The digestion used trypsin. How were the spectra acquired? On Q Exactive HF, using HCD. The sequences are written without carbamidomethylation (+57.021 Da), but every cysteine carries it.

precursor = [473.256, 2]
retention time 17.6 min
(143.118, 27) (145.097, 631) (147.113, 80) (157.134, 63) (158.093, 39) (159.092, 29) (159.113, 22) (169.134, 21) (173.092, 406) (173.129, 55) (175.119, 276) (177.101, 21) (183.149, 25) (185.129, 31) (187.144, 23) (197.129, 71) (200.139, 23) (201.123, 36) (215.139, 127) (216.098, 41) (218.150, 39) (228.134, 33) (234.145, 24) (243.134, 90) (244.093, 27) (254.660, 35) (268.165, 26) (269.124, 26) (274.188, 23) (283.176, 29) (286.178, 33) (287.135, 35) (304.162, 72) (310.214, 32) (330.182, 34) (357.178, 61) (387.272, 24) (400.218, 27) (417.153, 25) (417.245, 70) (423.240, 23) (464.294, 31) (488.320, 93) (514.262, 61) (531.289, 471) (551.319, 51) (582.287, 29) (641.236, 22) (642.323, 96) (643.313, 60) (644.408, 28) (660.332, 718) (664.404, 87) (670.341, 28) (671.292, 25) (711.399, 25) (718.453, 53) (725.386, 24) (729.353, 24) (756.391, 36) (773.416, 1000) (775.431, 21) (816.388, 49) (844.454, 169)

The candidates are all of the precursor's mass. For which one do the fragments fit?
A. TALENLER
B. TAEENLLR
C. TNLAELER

A

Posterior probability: 0.99
Assignments: 145.097 -> a2 | 157.134 -> int. AL-28 | 158.093 -> y1-17 | 173.092 -> b2 | 175.119 -> y1 | 185.129 -> int. AL | 200.139 -> int. NL-28 | 215.139 -> int. LE-28 | 216.098 -> int. EN-28 | 228.134 -> int. NL | 243.134 -> int. LE | 244.093 -> int. EN | 268.165 -> b3-18 | 286.178 -> b3 | 287.135 -> y2-17 | 304.162 -> y2 | 357.178 -> int. LEN | 400.218 -> y3-17 | 417.245 -> y3 | 514.262 -> y4-17 | 531.289 -> y4 | 642.323 -> y5-18 | 660.332 -> y5 | 756.391 -> y6-17 | 773.416 -> y6 | 844.454 -> y7